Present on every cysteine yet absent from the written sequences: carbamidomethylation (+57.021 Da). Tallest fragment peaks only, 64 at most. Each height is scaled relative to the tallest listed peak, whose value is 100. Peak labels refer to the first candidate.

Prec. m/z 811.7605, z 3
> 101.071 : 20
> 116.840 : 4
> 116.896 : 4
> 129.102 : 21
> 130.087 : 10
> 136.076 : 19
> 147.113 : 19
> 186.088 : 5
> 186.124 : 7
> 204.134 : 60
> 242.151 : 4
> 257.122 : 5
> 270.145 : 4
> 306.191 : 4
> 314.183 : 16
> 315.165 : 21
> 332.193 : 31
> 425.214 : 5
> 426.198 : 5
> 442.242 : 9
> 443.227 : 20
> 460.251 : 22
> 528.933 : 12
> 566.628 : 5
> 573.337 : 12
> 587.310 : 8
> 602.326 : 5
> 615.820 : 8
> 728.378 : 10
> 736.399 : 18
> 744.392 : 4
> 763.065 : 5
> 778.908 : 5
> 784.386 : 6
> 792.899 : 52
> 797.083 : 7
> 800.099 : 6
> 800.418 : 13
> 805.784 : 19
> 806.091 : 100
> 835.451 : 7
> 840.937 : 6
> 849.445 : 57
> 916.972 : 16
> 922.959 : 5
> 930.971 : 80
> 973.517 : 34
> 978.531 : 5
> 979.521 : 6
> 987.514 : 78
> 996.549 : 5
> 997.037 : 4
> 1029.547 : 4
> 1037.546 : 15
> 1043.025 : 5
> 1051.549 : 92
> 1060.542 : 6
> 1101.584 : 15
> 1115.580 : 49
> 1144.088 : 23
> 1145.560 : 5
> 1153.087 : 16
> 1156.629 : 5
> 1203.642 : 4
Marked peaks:
101.071,immonium Q
129.102,y1-H2O
130.087,y1-NH3
136.076,immonium Y
147.113,y1
186.088,b2
186.124,y2-H2O
204.134,y2
242.151,internal IQ
257.122,internal QQ
306.191,b5(2+)
314.183,y3-H2O
315.165,y3-NH3
332.193,y3
442.242,y4-H2O
443.227,y4-NH3
460.251,y4
573.337,y5
587.310,b10(2+)
602.326,y10(2+)
615.820,b11(2+)
728.378,b13(2+)
736.399,y6
744.392,internal PQEIYI
784.386,b14-NH3(2+)
792.899,b14(2+)
806.091,precursor-NH3(3+)
840.937,b15-NH3(2+)
849.445,b15(2+)
930.971,b16(2+)
978.531,y8
987.514,b17(2+)
1043.025,b18-NH3(2+)
1051.549,b18(2+)
1115.580,b19(2+)
1144.088,b20(2+)
1203.642,y10
Suggested sequence: NALRRPSYTNGPQEIYIQQGK 99%
Mods: none; Molecular formula: C106H169N33O33; Matched intensity: 79%; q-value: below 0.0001; Order not fixed by the main ion series: N1-A2, L3-R5, P6-N10, P12-Q13

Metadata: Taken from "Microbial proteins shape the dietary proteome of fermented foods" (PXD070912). Experimental condition: material: tempeh; extract: SDS lysate, S-Trap tryptic peptides. The peptides result from digestion with trypsin. Fragmentation was carried out by HCD, with Orbitrap Exploris 480 as the instrument.